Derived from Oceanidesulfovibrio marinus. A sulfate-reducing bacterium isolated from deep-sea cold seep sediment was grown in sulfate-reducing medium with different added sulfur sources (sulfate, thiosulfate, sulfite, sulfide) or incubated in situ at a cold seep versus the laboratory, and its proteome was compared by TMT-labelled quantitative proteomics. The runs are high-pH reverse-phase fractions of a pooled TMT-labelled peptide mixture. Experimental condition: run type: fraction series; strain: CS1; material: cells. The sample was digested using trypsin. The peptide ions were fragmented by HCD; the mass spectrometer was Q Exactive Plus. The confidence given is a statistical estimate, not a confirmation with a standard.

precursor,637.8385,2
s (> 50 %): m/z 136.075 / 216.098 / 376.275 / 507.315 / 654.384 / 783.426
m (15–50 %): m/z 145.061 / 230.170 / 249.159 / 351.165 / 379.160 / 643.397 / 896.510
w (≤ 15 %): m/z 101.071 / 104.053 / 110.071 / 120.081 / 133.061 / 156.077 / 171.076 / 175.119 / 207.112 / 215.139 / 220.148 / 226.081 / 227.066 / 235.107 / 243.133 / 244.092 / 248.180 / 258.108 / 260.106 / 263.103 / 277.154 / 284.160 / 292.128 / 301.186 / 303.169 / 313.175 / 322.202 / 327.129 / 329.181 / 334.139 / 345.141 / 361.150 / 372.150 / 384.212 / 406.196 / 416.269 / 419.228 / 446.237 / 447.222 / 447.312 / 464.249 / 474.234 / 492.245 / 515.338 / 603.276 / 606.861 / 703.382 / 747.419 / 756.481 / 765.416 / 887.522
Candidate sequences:
  SGAYLEFMK[TMT6plex]: firm, 99%
Modifications: a TMT 6/10/11-plex tag on K9 | Error: +3.5 ppm | Share of listed intensity explained: 75% | Bond coverage: 7 of 8 | Source protein: dTDP-glucose 4,6-dehydratase (rfbB, A0ABX6NBG7) | Location: 325-333 | Species: Oceanidesulfovibrio marinus | Observed mass: 1273.662 Da | Stretches of unproven order: S1-G2
Fragment matches: y1 +K[TMT6plex] at 376.28, y2 +M at 507.32, y3 +F at 654.38, y4 +E at 783.43, y5 +L at 896.51, b2 +SG at 145.06, b3 +A at 216.10, b4 +Y at 379.16, b5 +L at 492.25, y4-18 at 765.42, b4-18 at 361.15, b5-18 at 474.23, b6-18 at 603.28, a4 at 351.17, a5 at 464.25, AY-28 internal at 207.11, LE-28 internal at 215.14, AY internal at 235.11, LE internal at 243.13, YL-28 internal at 249.16, YL internal at 277.15, GAY internal at 292.13, YLE internal at 406.20, imm(M) at 104.05, imm(F) at 120.08, imm(Y) at 136.08, whole tag at 230.17